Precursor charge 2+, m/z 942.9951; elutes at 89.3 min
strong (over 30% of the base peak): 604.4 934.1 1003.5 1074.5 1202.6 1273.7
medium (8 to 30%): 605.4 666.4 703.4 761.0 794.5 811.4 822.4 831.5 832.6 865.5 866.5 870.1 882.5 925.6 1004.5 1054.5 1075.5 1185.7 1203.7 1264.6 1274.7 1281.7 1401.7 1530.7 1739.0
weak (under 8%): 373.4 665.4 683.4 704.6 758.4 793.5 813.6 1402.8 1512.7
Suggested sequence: QILEQAQAGDQVGC[Propionamide]LIK
Confidence: fair
Ions assigned: y3 (373.4) | y5 (604.4) | y5 13C (605.4) | b6-H2O (665.4) | b6-NH3 (666.4) | b6 (683.4) | y6 (703.4) | y6 13C (704.6) | b7-H2O (793.5) | b7-NH3 (794.5) | b7 (811.4) | y15^2 (822.4) | y7 (831.5) | y7 13C (832.6) | b8-NH3 (865.5) | b8-NH3 13C (866.5) | y16-H2O^2 (870.1) | b8 (882.5) | precursor-H2O^2 (934.1) | y9 (1003.5) | y9 13C (1004.5) | b10 (1054.5) | y10 (1074.5) | y10 13C (1075.5) | y11-NH3 (1185.7) | y11 (1202.6) | y11 13C (1203.7) | b12-NH3 (1264.6) | y12 (1273.7) | y12 13C (1274.7) | b12 (1281.7) | y13 (1401.7) | y13 13C (1402.8) | b14 (1512.7) | y14 (1530.7) | b16 or y16-H2O (1739.0)

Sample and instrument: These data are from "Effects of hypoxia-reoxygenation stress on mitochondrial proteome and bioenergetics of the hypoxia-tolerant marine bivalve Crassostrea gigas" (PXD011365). Sample origin: Magallana gigas. Recorded for this sample: material: gill mitochondria; extract: phosphoprotein-enriched mitochondrial proteins. Proteolysis was carried out with trypsin. Which fragmentation method? CID. Expect fragment mass errors of up to 0.5 m/z.